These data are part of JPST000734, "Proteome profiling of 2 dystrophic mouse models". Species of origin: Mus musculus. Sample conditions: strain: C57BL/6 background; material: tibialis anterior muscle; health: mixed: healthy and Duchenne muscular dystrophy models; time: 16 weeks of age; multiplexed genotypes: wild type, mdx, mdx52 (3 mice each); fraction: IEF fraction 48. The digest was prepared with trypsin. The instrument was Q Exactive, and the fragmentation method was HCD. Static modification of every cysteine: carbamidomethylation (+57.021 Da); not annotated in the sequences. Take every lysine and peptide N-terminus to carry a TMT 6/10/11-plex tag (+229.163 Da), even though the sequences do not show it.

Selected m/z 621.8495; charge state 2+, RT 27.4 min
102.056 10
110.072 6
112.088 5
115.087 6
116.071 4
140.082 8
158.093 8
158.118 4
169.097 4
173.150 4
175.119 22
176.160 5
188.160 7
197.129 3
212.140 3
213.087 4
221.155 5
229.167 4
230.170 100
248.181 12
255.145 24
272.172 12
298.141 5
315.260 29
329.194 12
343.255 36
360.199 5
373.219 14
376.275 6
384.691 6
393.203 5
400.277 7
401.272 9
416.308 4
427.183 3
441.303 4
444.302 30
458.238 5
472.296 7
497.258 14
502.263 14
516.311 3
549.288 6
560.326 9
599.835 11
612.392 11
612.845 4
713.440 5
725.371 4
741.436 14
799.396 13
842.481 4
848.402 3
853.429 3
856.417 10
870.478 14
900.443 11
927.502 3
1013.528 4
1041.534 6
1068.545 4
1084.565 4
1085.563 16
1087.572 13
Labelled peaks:
| m/z | ion |
|---|---|
| 175.119 | y1 +R |
| 272.172 | y2 +P |
| 373.219 | y3 +T |
| 502.263 | y4 +E |
| 799.396 | y7 +PAE |
| 900.443 | y8 +T |
| 343.255 | b1 +I |
| 444.302 | b2 +T |
| 612.392 | b4 +PA |
| 741.436 | b5 +E |
| 870.478 | b6 +E |
| 158.093 | y1-NH3 |
| 255.145 | y2-NH3 |
| 315.260 | a1 |
| 416.308 | a2 |
| 713.440 | a5 |
| 842.481 | a6 |
| 612.845 | precursor-H2O++ |
| 298.141 | PAE internal |
| 427.183 | PAEE internal |
| 102.056 | immonium E |
| 112.088 | immonium R-NH3 |
| 230.170 | tag ion |
Top candidate: ITPAEETPR, probability 0.99
Mods: only the fixed ones
Theoretical neutral mass: 1241.6819 Da
Error: +2.1 ppm
Cleavages seen: 7 of 8
Protein: Cholesin (Chlsn, Q9CXL3)
Location: 21-29